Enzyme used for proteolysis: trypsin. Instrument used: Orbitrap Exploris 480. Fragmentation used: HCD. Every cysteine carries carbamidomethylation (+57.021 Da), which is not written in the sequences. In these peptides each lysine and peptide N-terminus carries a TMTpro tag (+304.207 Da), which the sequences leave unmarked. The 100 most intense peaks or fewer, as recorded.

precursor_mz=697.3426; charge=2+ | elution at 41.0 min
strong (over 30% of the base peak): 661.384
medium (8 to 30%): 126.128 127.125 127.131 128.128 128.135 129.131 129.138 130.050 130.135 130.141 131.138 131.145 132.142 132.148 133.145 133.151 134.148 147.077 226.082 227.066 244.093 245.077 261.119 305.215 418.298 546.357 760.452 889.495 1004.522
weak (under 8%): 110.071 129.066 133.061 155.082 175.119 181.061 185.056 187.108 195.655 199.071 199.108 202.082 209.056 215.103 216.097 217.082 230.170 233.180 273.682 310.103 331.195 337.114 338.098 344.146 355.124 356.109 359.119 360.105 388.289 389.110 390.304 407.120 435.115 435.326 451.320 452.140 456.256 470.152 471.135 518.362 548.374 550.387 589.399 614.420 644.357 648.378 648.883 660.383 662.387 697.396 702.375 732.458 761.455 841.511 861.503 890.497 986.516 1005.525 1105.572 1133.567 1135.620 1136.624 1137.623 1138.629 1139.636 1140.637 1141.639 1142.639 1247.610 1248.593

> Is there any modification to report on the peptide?
No, none to report.

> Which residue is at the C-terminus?
Residue: glutamine (Q).

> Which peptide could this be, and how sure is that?
  LQDVEDENQ [very strong]

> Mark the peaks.
| m/z | ion |
|---|---|
| 661.38 | b3 |
| 418.30 | b1 |
| 760.45 | b4 |
| 147.08 | y1 |
| 1004.52 | b6 |
| 546.36 | b2 |
| 132.14 | reporter |
| 244.09 | y2-NH3 |
| 133.15 | reporter |
| 127.13 | reporter |
| 227.07 | ED-H2O internal |
| 131.15 | reporter |
| 889.50 | b5 |
| 126.13 | reporter |
| 132.15 | reporter |
| 130.14 | reporter |
| 129.14 | reporter |
| 128.14 | reporter |
| 129.13 | reporter |
| 134.15 | reporter |
| 245.08 | ED internal |
| 131.14 | reporter |
| 130.14 | reporter |
| 127.13 | reporter |
| 128.13 | reporter |
| 133.15 | reporter |
| 261.12 | y2 |
| 305.22 | tag ion |
| 732.46 | a4 |
| 390.30 | a1 |
| 217.08 | ED-CO internal |
| 662.39 | b3 13C |
| 1133.57 | b7 |
| 187.11 | DV-CO internal |
| 644.36 | b3-NH3 |
| 861.50 | a5 |
| 518.36 | a2 |
| 1105.57 | a7 |
| 1005.53 | b6 13C |
| 344.15 | DVE internal |
| 761.46 | b4 13C |
| 1247.61 | b8 |
| 359.12 | DEN internal |
| 986.52 | b6-H2O |
| 890.50 | b5 13C |
| 215.10 | DV internal |
| 129.07 | y1-H2O |

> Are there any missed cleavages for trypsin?
Zero missed sites.

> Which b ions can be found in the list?
b1, b2, b3, b4, b5, b6, b7 and b8.

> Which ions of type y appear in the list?
y1 and y2.